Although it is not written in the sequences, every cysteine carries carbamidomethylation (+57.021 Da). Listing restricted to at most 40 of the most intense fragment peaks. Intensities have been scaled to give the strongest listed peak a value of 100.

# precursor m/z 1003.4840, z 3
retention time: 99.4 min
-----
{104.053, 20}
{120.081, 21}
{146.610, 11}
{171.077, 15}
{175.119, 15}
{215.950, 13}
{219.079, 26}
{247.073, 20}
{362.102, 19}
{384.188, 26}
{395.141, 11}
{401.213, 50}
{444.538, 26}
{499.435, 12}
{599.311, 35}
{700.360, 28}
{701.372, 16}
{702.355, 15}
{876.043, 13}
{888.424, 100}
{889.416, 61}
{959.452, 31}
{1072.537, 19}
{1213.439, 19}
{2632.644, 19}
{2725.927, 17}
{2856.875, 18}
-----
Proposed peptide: DMDFDGLLAALATGTVDMVLAGMTPTPER [probable]
Modifications: none; Formula: C129H210N32O44S3; Calculated monoisotopic mass: 3007.4341 Da; Intensity explained: 61%; Bond coverage: 9 of 28
Peak assignments: 888.424 -> y8+ | 401.213 -> y3+ | 599.311 -> y5+ | 959.452 -> y9+ | 700.360 -> y6+ | 219.079 -> a2+ | 384.188 -> y3-NH3+ | 120.081 -> F immonium | 247.073 -> b2+ | 104.053 -> M immonium | 1072.537 -> y10+ | 362.102 -> b3+ | 175.119 -> y1+

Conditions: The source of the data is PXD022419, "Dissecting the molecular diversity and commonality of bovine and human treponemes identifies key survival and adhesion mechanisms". Sample conditions: material: cell pellet. Enzymatic digestion was performed using trypsin. The mass spectrometer was Q Exactive.